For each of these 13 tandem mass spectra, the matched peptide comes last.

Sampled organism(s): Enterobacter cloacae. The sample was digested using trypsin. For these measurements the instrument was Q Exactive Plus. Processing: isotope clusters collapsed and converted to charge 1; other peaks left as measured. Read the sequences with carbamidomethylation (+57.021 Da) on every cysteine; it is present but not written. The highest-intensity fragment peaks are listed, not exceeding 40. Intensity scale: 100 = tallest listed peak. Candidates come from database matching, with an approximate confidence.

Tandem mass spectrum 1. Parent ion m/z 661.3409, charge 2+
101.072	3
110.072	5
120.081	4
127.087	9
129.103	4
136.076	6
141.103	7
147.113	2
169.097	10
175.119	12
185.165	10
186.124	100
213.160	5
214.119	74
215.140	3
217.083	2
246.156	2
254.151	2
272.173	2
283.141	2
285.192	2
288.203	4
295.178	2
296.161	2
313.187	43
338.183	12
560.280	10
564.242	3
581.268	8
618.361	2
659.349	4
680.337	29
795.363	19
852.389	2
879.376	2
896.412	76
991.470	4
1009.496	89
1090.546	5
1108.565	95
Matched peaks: a_2 (186.124) | y_9 (1108.565) | y_8 (1009.496) | y_7 (896.412) | b_2 (214.119) | b_3 (313.187) | y_5 (680.337) | y_6 (795.363) | y_2 (338.183) | y_1 (175.119) | int(VI-CO) (185.165) | y_4 (581.268) | imm. Y (136.076) | int(VI) (213.160) | y_9-H2O (1090.546) | int(IT) (215.140) | y_4-NH3 (564.242) | b_3-NH3 (296.161) | a_3 (285.192) | b_3-H2O (295.178) | int(TD) (217.083)
Suggested sequence: NVVITDVNEYR
Probability: 99%

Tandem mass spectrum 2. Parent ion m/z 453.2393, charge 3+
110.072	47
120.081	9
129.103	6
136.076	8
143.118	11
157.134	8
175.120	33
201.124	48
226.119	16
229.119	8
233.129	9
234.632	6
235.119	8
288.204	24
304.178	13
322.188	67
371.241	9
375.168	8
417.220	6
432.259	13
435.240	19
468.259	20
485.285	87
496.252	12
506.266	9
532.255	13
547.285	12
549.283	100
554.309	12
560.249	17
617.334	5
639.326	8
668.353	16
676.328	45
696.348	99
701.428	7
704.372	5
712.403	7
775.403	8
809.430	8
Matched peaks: y_4 (549.283) | b_7 (696.348) | y_4-CH4SO (485.285) | b_3 (322.188) | imm. H (110.072) | y_1 (175.120) | y_2 (288.204) | y_3 (435.240) | a_7 (668.353) | b_3-H2O (304.178) | y_4-NH3 (532.255) | y_3-CH4SO (371.241) | b_8 (809.430) | imm. Y (136.076) | b_6 (639.326) | int(HP) (235.119) | a_2 (157.134) | int(INM(ox)) (375.168)
Suggested sequence: ALHPYGGINM(ox)IR
Probability: 99%

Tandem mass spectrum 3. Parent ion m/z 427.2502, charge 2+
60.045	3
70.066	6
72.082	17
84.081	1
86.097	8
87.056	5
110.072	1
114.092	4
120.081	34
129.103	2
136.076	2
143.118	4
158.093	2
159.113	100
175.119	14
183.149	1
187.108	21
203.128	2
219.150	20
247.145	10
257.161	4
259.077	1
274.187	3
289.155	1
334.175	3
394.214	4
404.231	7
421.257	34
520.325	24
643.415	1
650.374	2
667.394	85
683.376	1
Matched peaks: a_2 (159.113) | y_5 (667.394) | y_3 (421.257) | imm. F (120.081) | y_4 (520.325) | b_2 (187.108) | int(VF-CO) (219.150) | imm. V (72.082) | y_1 (175.119) | int(VF) (247.145) | y_3-NH3 (404.231) | int(FVF) (394.214) | y_2-NH3 (257.161) | a_1 (60.045) | b_3 (334.175) | y_2 (274.187) | y_1-NH3 (158.093)
Suggested sequence: SVFVFVR
Probability: 98%

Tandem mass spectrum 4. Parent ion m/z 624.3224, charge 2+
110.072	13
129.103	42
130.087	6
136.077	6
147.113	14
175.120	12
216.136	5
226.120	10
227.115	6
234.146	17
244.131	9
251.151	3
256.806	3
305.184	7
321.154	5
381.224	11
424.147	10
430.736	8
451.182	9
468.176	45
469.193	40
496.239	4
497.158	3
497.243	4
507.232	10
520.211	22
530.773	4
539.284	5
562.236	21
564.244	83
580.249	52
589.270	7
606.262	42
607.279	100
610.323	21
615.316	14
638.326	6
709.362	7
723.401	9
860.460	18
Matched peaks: y_1-H2O (129.103) | y_6 (610.323) | y_8 (860.460) | y_2 (234.146) | y_1 (147.113) | p-H2O(2+) (615.316) | imm. H (110.072) | b_5-H2O (507.232) | y_7 (723.401) | y_8(2+) (430.736) | b_7 (709.362) | y_3 (305.184) | y_1-NH3 (130.087) | b_6 (638.326) | imm. Y (136.077) | y_2-H2O (216.136) | y_5 (539.284)
Suggested sequence: GSDKHIAYAASK
Probability: 99%

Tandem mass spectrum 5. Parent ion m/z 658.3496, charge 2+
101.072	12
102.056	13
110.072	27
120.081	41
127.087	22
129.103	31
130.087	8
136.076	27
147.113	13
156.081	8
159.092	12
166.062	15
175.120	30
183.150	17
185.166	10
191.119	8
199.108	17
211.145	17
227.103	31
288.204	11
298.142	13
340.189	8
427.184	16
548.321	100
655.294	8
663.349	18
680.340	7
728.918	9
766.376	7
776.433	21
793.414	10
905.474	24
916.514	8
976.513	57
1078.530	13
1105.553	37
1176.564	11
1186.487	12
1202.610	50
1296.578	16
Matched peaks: y_4 (548.321) | y_8 (976.513) | y_10 (1202.610) | y_9 (1105.553) | int(PE) (227.103) | y_1 (175.120) | imm. Y (136.076) | y_7 (905.474) | y_6 (776.433) | y_5 (663.349) | int(PE-CO) (199.108) | a_2 (183.150) | b_2 (211.145) | int(PEAE) (427.184) | imm. E (102.056) | int(PEA) (298.142) | b_3 (340.189) | int(PEAEID) (655.294)
Suggested sequence: LPEAEIDPLYR
Probability: 99%

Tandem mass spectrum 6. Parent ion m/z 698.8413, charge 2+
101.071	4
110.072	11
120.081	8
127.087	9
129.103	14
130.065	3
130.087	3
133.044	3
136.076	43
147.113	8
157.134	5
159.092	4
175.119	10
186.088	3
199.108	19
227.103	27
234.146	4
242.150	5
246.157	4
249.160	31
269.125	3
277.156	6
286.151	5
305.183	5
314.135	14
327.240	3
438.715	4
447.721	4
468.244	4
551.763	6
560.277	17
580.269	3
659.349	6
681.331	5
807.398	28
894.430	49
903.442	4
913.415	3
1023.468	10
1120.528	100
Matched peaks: y_10 (1120.528) | y_8 (894.430) | imm. Y (136.076) | a_2 (249.160) | y_7 (807.398) | int(PE) (227.103) | int(PE-CO) (199.108) | int(PES) (314.135) | y_1-H2O (129.103) | y_9 (1023.468) | y_1 (147.113) | y_10-H2O(2+) (551.763) | b_2 (277.156) | y_3 (305.183) | imm. Q (101.071) | y_2 (234.146) | y_4 (468.244) | y_8(2+) (447.721) | y_8-H2O(2+) (438.715) | y_1-NH3 (130.087)
Suggested sequence: YLPESPNQYASK
Probability: 99%

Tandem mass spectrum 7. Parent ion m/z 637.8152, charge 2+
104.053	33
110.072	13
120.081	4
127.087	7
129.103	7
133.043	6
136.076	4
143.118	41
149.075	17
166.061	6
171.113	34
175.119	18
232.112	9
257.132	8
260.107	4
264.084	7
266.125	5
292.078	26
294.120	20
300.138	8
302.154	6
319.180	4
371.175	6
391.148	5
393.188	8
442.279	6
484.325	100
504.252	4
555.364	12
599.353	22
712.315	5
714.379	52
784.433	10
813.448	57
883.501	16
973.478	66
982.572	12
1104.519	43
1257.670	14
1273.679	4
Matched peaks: y_4 (484.325) | y_8 (973.478) | y_7 (813.448) | y_6 (714.379) | y_9 (1104.519) | a_2 (143.118) | b_2 (171.113) | imm. M (104.053) | int(MC) (292.078) | y_5 (599.353) | y_1 (175.119) | int(CV-CO) (232.112) | int(MC-CO) (264.084) | imm. C(cam) (133.043) | b_3 (302.154) | int(VMC) (391.148) | int(CV) (260.107)
Suggested sequence: AVMCVDDPVIR
Probability: 99%

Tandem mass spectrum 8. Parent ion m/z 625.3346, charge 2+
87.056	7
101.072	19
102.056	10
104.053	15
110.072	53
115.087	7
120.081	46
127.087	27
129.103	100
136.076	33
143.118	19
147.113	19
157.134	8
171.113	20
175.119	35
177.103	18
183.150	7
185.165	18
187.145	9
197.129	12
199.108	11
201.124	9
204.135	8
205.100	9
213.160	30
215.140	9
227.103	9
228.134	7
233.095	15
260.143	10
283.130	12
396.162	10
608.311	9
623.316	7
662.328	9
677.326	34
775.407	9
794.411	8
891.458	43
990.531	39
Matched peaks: imm. F (120.081) | y_7 (891.458) | y_8 (990.531) | y_1 (175.119) | y_5 (677.326) | imm. M (104.053) | b_2 (260.143) | imm. E (102.056)
Suggested sequence: MKVTLPEFER
Probability: 90%

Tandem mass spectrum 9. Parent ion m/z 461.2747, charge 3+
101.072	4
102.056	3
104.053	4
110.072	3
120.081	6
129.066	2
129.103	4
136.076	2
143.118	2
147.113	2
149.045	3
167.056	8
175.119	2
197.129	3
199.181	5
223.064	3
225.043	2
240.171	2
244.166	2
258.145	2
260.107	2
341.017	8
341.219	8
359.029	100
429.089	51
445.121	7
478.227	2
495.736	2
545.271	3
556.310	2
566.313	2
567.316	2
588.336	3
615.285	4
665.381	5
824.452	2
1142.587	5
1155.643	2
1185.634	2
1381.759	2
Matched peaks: y_3 (341.219) | imm. F (120.081) | a_2 (199.181) | y_1-H2O (129.103) | imm. E (102.056) | y_5 (567.316) | y_10 (1155.643) | y_2 (244.166) | y_1 (147.113) | y_7 (824.452)
Suggested sequence: LLAFLKEPEPPK
Probability: 90%

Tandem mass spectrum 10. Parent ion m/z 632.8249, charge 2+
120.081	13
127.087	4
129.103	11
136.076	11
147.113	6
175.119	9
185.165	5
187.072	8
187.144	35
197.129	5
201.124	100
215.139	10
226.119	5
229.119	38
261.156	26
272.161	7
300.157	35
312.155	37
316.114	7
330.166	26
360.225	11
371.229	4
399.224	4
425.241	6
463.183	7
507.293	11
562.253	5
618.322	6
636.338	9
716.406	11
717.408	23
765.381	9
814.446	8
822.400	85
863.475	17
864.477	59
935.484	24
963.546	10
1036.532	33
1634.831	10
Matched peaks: a_2 (201.124) | y_7 (822.400) | b_2 (229.119) | b_3-H2O (312.155) | int(LGE) (300.157) | int(IT-CO) (187.144) | y_9 (1036.532) | b_3 (330.166) | y_2 (261.156) | y_8 (935.484) | imm. F (120.081) | y_4 (507.293) | y_3 (360.225) | y_1-H2O (129.103) | int(IT) (215.139) | y_5 (636.338) | y_6 (765.381) | int(GE) (187.072) | int(GEEF) (463.183) | int(GEE) (316.114) | int(TLG) (272.161) | y_1 (147.113) | b_4-H2O (425.241) | y_5-H2O (618.322) | int(IT-H2O) (197.129)
Suggested sequence: DITLGEEFVNK
Probability: 99%

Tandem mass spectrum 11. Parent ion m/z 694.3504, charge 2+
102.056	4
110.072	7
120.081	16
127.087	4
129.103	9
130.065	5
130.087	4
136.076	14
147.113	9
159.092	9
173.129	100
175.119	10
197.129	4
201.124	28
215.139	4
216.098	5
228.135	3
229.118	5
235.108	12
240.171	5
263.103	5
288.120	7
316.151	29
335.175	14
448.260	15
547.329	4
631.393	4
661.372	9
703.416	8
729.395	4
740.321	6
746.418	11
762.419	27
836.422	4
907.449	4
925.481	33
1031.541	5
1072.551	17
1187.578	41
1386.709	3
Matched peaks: a_2 (173.129) | y_10 (1187.578) | y_8 (925.481) | b_3 (316.151) | b_2 (201.124) | y_7 (762.419) | y_9 (1072.551) | imm. F (120.081) | y_4 (448.260) | y_3 (335.175) | imm. Y (136.076) | int(DF-CO) (235.108) | y_1 (147.113) | y_6 (661.372) | y_1-H2O (129.103) | int(DF) (263.103) | int(TN) (216.098) | int(ID) (229.118) | y_5 (547.329) | y_1-NH3 (130.087)
Suggested sequence: SIDFYTNVLGMK
Probability: 99%

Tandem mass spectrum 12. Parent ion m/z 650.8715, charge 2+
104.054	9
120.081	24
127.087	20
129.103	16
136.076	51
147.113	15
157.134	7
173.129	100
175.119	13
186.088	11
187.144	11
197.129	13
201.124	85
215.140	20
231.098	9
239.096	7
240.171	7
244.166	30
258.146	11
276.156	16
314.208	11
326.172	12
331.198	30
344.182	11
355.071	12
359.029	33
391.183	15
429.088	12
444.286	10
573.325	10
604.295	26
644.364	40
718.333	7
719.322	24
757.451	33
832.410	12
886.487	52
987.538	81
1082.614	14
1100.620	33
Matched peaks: a_2 (173.129) | b_2 (201.124) | y_9 (987.538) | y_8 (886.487) | y_6 (644.364) | y_10 (1100.620) | y_7 (757.451) | y_3 (331.198) | y_2 (244.166) | int(LT) (215.140) | y_1-H2O (129.103) | y_1 (147.113) | y_10-H2O (1082.614) | int(LT-H2O) (197.129) | int(LTE-H2O) (326.172) | int(LT-CO) (187.144) | int(LTE) (344.182) | b_3 (314.208) | y_5 (573.325) | y_4 (444.286) | int(TE) (231.098)
Suggested sequence: SLLTEIAELSPK
Probability: 99%

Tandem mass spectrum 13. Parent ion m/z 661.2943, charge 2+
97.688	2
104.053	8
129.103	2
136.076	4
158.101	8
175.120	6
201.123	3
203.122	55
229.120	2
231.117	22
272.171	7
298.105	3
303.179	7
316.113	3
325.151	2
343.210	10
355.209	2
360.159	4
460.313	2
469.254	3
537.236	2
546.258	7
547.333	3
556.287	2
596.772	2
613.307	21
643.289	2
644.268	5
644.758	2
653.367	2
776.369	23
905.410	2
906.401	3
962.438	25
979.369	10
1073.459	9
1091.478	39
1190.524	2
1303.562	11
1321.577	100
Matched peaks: a_2 (203.122) | y_11 (1091.478) | y_10 (962.438) | y_8 (776.369) | b_2 (231.117) | y_7 (613.307) | y_11-H2O (1073.459) | imm. M (104.053) | imm. Y (136.076) | b_3 (360.159) | y_5 (469.254) | int(EGE-H2O) (298.105) | int(EGE) (316.113) | y_2-NH3 (201.123) | y_9 (905.410) | y_3 (355.209) | y_1-H2O (129.103) | y_6 (556.287) | int(VE) (229.120) | y_11-H2O(2+) (537.236)
Suggested sequence: MVEGEYGSGGHAK
Probability: 99%